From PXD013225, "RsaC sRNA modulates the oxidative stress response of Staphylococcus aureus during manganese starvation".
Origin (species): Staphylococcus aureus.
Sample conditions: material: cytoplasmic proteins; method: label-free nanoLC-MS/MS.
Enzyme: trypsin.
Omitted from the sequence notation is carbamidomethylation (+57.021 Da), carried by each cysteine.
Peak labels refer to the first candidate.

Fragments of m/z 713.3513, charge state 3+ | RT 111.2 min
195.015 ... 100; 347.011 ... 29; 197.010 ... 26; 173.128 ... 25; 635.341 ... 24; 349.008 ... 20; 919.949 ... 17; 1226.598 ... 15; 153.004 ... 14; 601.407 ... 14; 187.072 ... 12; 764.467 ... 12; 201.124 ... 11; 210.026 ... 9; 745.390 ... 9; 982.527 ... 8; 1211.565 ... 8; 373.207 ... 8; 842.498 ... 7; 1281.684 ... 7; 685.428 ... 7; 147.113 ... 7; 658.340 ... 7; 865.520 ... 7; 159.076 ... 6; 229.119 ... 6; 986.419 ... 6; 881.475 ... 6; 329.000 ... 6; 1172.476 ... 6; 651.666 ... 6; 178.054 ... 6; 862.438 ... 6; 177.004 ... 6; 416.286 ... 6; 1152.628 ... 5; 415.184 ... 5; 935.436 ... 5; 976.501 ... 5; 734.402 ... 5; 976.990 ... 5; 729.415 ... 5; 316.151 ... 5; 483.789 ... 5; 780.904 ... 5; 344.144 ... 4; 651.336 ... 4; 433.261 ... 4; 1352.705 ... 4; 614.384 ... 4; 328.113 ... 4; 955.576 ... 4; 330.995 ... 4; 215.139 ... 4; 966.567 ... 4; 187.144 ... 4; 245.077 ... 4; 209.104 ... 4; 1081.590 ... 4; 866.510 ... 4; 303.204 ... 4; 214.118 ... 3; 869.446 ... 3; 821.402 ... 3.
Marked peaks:
147.113 → y1
159.076 → a2
187.072 → b2
303.204 → y3
344.144 → internal-DID
415.184 → b4
416.286 → y4
433.261 → y8++
483.789 → y9++
601.407 → y6
651.336 → y18+++
651.666 → y18+++ isotope
745.390 → y14++
764.467 → y7
780.904 → y15++
862.438 → y16++
865.520 → y8
919.949 → y17++
966.567 → y9
976.501 → y18++
986.419 → b9
1081.590 → y10
1152.628 → y11
1172.476 → b11
1281.684 → y12
1352.705 → y13
First choice: ADIDYAHAEADTTYGKLGVK, firm
Chemical formula: C94H144N24O33
Error: -0.3 ppm
Matched intensity: 29%
Protein: Small ribosomal subunit protein uS3 (rpsC, P66552)
Position in protein: 179-198
Taxon: Staphylococcus aureus
Precursor neutral mass: 2137.032 Da
Order not fixed by the main ion series: A1-D2, G15-K16, G18-V19